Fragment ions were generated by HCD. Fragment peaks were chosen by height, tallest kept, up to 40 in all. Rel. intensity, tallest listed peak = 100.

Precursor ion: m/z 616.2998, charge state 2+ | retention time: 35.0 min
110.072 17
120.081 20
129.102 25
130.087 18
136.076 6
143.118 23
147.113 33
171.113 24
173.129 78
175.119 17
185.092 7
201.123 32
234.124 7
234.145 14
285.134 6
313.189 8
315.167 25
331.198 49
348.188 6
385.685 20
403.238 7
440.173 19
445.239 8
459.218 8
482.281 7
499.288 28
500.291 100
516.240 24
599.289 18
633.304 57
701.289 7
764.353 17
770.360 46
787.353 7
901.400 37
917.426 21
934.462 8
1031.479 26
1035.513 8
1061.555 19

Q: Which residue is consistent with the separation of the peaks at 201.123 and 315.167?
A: The residue mass of asparagine (N) is 114.043, which matches the gap of 114.044.

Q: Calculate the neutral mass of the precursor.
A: The value is 1230.585 Da, the product of (m/z − 1.00728) and 2.

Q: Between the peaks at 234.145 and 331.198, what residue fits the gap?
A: The spacing comes out at 97.053. That corresponds to proline (P), residue mass 97.053.

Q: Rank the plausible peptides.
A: SLNFHGMNPSK (prob. 0.99)

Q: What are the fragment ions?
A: 147.113 -> y1, 234.145 -> y2, 331.198 -> y3, 445.239 -> y4, 633.304 -> y6, 770.360 -> y7, 385.685 -> y7(2+), 917.426 -> y8, 459.218 -> y8(2+), 1031.479 -> y9, 516.240 -> y9(2+), 201.123 -> b2, 315.167 -> b3, 599.289 -> b5, 787.353 -> b7, 901.400 -> b8, 129.102 -> y1-H2O, 130.087 -> y1-NH3, 313.189 -> y3-H2O, 173.129 -> a2, 185.092 -> internal PS, 285.134 -> internal FH, 440.173 -> internal HGMN, 110.072 -> immonium H, 120.081 -> immonium F

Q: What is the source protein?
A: Myeloid cell surface antigen CD33 (CD33, P20138), residues 342 to 352.

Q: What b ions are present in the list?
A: b2, b3, b5, b7 and b8.

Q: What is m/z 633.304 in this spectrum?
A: The peak at m/z 633.304 belongs to y6, i.e. the last 6 residues (GMNPSK), charge 1+.

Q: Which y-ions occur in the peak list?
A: y1, y2, y3, y4, y6, y7, y8 and y9.